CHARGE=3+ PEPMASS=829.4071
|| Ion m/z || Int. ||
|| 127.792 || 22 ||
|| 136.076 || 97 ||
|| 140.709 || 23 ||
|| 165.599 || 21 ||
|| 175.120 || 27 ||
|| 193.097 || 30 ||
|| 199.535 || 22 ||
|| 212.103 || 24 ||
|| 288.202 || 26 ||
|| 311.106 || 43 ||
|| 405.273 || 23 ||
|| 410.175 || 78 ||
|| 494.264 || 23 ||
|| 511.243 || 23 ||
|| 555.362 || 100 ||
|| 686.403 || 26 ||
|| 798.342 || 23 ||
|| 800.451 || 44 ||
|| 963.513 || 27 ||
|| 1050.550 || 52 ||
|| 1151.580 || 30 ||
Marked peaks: 175.120 -> y1, 288.202 -> y2, 555.362 -> y5, 686.403 -> y6, 800.451 -> y7, 963.513 -> y8, 1050.550 -> y9, 1151.580 -> y10, 311.106 -> b2, 410.175 -> b3, 136.076 -> immonium Y
Peptide matches:
#1 M[Oxidation]YVLQQLEDAQTSYNMPAVLR | 99%
Modifications: oxidation on M1 | Chemical formula: C108H172N28O35S2 | Calculated mass: 2485.1981 Da | Matched intensity: 70% | Cleavages seen: 10 of 20 | From protein: Surfactin synthase subunit 1 (srfAA, P27206) | Location: 2110-2130 | Organism: Bacillus subtilis

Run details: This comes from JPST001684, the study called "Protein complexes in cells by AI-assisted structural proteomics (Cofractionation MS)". The biological source of the sample is Bacillus subtilis subsp. subtilis str. 168. Experimental condition: strain: 168. Digested with trypsin. The peptides were measured on Q Exactive.